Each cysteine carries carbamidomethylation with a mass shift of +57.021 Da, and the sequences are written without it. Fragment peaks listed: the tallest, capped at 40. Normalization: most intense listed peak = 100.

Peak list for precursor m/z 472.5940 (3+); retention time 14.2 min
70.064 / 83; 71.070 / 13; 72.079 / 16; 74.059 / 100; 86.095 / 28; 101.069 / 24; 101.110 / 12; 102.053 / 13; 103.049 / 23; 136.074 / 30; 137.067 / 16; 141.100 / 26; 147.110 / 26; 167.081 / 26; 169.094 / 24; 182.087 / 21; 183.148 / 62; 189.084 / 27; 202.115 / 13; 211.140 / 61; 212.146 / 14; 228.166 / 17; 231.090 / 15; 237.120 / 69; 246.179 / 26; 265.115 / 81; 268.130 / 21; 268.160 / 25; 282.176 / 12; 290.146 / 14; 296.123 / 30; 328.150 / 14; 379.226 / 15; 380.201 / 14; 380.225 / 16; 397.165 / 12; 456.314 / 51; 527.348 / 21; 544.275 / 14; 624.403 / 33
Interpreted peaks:
ion	m/z
y1 +K	147.110
y1^2+	74.059
y2 +V	246.179
y4 +PL	456.314
y5 +A	527.348
y6 +P	624.403
b2 +TY	265.115
y2-H2O	228.166
b5-H2O	544.275
a2	237.120
internal PA-CO	141.100
internal PA	169.094
internal LP-CO	183.148
internal LP	211.140
internal ET	231.090
internal APL	282.176
internal ETP	328.150
internal PAPL	379.226
Imm-P	70.064
Imm-V	72.079
Imm-L/I	86.095
Imm-E	102.053
Imm-Y	136.074
internal LP isotope	212.146
Candidates:
1) TYLPSETPAPLVK: 0.99
Mods: none | Precursor error: -7.5 ppm | Explained intensity: 74% | Backbone bonds with an ion: 6 of 12 | Precursor neutral mass: 1414.760 Da | Cleavage: one end was not made by the enzyme | Order taken from the database: T1-Y2, L3-T7, P10-L11

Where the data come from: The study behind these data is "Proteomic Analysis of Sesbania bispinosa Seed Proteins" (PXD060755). Bottom-up proteomic survey of Sesbania bispinosa seed proteins. Seed protein extract was fractionated by ammonium sulfate precipitation (30%, 60%, 90% saturation), separated by SDS-PAGE, and gel bands were digested and analysed by LC-MS/MS to catalogue the seed proteome. Sample details: organism: Sesbania bispinosa; material: seed; extract: Tris-HCl buffer extract, ammonium sulfate precipitated, SDS-PAGE in-gel tryptic digest. Digestion enzyme: trypsin. Recorded on 6540 Q-TOF LC/MS.